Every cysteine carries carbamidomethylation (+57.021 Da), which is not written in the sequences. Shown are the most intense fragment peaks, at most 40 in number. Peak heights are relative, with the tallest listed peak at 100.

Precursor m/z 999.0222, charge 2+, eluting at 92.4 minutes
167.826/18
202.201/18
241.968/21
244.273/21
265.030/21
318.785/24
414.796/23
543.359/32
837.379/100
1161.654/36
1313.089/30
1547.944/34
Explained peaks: 543.359 = y5; 837.379 = b7
Hits:
1. SISRDYDVLFEEAIALR, 60%
2. something else, 40%
Observed mass: 1996.030 Da

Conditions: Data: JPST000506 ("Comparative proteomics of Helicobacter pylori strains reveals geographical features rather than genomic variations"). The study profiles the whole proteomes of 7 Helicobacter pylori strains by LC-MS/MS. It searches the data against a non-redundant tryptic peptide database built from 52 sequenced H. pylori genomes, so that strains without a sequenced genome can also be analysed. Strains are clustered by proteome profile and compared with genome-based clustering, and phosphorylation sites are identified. Recorded for this sample: organism: Helicobacter pylori. The peptides come from proteins digested with trypsin.